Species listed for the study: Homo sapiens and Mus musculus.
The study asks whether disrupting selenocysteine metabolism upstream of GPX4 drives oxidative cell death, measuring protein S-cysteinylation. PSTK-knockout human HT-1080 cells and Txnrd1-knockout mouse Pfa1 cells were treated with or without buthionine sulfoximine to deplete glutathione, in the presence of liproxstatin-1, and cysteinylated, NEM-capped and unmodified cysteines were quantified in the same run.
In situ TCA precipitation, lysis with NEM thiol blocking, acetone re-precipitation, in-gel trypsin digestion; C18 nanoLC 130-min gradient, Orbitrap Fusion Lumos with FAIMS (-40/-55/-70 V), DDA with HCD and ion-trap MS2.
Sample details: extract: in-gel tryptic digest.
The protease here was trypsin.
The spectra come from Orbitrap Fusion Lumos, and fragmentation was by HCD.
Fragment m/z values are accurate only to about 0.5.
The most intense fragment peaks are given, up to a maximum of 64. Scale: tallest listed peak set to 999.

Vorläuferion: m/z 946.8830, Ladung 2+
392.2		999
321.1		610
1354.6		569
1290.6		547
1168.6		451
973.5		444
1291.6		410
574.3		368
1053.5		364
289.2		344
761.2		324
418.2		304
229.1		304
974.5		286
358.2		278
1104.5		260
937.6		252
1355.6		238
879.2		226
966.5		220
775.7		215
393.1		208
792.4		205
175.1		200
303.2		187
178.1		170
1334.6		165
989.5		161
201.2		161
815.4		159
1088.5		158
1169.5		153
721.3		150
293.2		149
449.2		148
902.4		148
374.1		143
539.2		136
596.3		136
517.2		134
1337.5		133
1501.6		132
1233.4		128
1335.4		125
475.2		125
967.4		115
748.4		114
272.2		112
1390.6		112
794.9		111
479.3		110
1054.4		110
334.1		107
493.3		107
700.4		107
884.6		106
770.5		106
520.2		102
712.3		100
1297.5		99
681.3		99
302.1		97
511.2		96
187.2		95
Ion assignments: 175.1 y1, 178.1 a1, 272.2 y2-17, 289.2 y2, 293.2 a2, 321.1 b2, 374.1 b3-18, 392.2 b3, 393.1 b3 isotope, 418.2 y3, 511.2 a4, 517.2 y4, 539.2 b4, 574.3 y5, 596.3 b5, 721.3 y6, 792.4 y7, 966.5 y9, 967.4 y9 isotope, 1053.5 y10, 1054.4 y10 isotope, 1168.6 y11, 1169.5 y11 isotope, 1297.5 y12, 1337.5 y13-17, 1354.6 y13, 1355.6 y13 isotope, 1501.6 y14
Candidates:
1) (+42.01)-YDAFGEDSSSAM(+15.99)GVENR, very likely, 85%
Modifications: acetylation on the N-terminus and oxidation on M12; Molecular formula: C77H113N21O33S; Monoisotopic mass: 1891.7530 Da; Matched intensity: 51%; Protein: Nucleolar protein 58 (NOP58, Q9Y2X3); Location: 372-388; Organism: Homo sapiens; Observed mass: 1891.751 Da